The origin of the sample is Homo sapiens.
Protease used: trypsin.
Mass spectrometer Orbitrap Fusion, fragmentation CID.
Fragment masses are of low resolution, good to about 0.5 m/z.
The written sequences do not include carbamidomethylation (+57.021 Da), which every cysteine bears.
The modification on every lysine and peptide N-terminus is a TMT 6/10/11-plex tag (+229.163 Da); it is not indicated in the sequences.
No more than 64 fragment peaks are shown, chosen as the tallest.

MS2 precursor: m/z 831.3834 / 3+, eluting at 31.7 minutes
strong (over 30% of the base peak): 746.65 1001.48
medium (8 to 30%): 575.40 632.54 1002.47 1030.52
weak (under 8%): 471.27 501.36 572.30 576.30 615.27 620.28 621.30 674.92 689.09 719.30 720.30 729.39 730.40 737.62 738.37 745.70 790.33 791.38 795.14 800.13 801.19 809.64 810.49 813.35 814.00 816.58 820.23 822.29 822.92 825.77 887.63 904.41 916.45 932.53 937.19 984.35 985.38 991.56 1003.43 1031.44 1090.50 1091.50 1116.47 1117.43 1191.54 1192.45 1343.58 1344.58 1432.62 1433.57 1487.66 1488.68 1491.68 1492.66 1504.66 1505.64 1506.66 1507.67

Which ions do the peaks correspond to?
501.36 = y9^2, 575.40 = b7^2, 620.28 = y5, 621.30 = y5 M+1, 632.54 = b8^2, 719.30 = y6, 720.30 = y6 M+1, 746.65 = b10^2, 887.63 = b13^2, 937.19 = b14^2, 1001.48 = y9, 1002.47 = y9 M+1, 1116.47 = y10, 1117.43 = y10 M+1, 1343.58 = y12, 1344.58 = y12 M+1, 1491.68 = b10, 1492.66 = b10 M+1

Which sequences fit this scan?
RLCQCSDNIDPNAVGNCNR
How sure: 0.99
Not ruled out: none found

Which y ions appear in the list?
y5, y6, y9, y10 and y12.

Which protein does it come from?
Laminin subunit gamma-1 (LAMC1, P11047), residues 826 to 844.